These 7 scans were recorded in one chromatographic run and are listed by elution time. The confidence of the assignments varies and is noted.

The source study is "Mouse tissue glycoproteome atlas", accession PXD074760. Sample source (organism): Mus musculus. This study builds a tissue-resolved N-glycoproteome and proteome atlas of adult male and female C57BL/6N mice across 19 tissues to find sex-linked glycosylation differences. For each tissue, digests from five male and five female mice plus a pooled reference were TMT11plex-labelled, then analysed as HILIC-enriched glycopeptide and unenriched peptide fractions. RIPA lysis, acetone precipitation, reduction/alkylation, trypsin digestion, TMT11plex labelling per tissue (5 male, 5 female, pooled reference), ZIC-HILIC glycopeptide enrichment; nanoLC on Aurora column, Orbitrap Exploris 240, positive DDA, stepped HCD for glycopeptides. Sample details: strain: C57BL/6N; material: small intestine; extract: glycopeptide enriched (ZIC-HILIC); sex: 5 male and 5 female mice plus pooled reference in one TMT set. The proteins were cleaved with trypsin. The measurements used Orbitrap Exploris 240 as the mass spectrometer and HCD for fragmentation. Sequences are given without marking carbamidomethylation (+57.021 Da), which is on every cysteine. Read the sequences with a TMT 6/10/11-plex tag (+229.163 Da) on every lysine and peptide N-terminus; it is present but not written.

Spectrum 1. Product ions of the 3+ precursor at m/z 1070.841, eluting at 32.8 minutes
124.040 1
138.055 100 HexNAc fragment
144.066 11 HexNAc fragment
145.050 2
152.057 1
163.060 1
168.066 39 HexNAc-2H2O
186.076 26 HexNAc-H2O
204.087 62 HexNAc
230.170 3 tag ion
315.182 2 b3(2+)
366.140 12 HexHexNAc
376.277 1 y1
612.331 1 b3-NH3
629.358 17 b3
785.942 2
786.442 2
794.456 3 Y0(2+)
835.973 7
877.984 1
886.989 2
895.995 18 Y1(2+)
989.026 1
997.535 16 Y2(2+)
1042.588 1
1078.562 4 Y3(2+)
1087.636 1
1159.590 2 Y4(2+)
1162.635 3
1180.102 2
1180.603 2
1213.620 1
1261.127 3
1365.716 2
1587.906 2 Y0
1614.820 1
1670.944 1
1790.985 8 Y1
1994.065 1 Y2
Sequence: RQDPVSWNK plus an N-glycan near 1623 Da; its composition is open (probable)

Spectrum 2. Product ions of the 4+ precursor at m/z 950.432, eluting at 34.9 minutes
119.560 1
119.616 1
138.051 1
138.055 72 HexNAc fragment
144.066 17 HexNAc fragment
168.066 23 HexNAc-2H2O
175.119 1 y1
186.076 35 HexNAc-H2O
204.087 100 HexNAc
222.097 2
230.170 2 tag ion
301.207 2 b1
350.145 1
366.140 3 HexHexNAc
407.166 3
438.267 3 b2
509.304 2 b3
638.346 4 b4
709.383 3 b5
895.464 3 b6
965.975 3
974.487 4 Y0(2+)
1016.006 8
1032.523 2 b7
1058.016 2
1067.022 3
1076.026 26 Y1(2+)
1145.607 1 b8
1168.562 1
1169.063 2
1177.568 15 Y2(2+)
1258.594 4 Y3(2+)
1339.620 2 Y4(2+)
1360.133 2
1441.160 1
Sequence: AHAEAWHLYNSTYR, glycosylated (about 1851 Da of glycan, composition uncertain) (probable)

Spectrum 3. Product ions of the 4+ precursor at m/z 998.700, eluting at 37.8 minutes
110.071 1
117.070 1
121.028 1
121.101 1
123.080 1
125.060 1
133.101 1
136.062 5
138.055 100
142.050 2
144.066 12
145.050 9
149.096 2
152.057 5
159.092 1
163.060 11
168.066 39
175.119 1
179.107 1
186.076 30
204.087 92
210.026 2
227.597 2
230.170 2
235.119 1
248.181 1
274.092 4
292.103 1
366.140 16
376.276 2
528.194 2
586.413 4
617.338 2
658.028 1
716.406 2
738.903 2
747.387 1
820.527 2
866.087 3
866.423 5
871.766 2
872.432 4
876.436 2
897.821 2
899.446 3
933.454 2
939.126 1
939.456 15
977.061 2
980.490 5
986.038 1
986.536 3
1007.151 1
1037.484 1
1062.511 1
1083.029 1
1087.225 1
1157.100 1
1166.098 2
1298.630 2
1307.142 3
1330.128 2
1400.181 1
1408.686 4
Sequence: unidentified

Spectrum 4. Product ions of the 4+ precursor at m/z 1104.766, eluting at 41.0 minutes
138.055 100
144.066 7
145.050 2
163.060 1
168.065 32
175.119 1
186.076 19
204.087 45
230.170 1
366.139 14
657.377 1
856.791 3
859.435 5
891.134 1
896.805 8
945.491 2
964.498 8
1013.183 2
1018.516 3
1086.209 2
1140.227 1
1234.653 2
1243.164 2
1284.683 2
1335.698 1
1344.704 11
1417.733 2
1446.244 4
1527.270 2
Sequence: none found

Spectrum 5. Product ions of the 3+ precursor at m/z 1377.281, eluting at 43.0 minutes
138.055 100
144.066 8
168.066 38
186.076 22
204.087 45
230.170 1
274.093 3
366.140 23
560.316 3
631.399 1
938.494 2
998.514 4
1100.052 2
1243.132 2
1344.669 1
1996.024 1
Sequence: not identified

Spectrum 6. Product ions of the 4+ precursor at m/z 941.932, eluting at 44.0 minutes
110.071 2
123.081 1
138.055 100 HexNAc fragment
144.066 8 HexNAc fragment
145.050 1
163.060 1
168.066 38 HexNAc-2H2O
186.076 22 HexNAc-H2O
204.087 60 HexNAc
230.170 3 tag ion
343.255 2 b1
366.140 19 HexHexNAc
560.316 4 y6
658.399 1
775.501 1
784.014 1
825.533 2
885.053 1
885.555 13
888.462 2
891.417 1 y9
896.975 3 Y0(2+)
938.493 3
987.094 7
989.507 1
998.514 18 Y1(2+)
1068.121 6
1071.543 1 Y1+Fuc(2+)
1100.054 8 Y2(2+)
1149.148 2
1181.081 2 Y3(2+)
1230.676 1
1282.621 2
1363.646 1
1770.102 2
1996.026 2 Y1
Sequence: IFQANVSEDAAVGSR plus an N-glycan near 1972 Da; its composition is open (probable)

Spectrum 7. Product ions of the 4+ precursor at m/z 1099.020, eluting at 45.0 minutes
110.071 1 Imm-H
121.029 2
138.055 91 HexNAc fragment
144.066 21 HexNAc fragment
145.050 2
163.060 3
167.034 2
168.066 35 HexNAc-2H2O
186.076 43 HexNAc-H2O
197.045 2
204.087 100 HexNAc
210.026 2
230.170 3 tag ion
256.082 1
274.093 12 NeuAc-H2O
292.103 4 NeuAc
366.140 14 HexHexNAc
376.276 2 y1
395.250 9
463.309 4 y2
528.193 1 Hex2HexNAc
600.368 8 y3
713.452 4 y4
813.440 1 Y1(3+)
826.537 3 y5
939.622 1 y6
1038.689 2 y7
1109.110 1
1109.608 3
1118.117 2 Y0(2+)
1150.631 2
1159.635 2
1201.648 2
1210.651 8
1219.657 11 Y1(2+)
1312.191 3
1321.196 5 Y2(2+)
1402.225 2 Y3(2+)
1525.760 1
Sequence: FTCNQTTDVIIIHSK, glycosylated (about 2158 Da of glycan, composition uncertain) (probable)